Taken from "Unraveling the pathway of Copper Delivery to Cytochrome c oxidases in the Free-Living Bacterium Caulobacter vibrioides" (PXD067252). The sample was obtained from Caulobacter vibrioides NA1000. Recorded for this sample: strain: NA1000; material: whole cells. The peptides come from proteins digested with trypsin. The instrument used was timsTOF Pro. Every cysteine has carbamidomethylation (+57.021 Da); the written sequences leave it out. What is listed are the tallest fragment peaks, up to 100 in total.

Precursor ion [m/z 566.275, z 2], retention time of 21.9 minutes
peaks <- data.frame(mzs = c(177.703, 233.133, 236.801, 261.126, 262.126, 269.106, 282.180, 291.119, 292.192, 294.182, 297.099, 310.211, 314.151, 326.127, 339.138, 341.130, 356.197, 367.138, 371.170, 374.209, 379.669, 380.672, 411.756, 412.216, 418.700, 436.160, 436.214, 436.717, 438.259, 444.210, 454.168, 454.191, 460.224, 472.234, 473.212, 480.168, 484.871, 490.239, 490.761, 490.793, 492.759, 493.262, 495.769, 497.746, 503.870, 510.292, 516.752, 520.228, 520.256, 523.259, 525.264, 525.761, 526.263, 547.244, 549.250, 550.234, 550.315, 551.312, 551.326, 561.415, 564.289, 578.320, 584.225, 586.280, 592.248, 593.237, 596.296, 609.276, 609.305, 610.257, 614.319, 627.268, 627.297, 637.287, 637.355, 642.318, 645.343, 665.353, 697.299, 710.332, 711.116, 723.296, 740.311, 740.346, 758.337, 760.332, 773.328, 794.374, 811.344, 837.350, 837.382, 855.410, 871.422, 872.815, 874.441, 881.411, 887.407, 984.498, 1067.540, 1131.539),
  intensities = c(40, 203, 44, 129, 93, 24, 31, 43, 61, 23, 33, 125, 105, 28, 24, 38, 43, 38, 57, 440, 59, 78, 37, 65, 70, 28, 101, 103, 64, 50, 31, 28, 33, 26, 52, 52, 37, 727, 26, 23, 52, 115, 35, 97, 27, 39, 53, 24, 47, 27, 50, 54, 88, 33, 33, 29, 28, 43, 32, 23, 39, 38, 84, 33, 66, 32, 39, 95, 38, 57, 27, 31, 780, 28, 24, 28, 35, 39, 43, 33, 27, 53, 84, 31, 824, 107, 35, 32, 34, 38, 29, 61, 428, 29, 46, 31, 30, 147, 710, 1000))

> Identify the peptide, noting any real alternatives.
M[Oxidation]LLMHSNNR 0.99

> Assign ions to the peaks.
233.133  a2
261.126  b2
269.106  MH internal
310.211  b3-CH4SO
314.151  y5^2
356.197  b3-H2O
374.209  b3
379.669  y6^2
436.214  y7^2
436.717  y7^2 13C
472.234  y4-H2O
473.212  y4-NH3
490.239  y4
492.759  y8^2
609.276  y5-H2O
610.257  y5-NH3
614.319  a5
627.297  y5
642.318  b5
758.337  y6
871.422  y7
984.498  y8
1131.539  p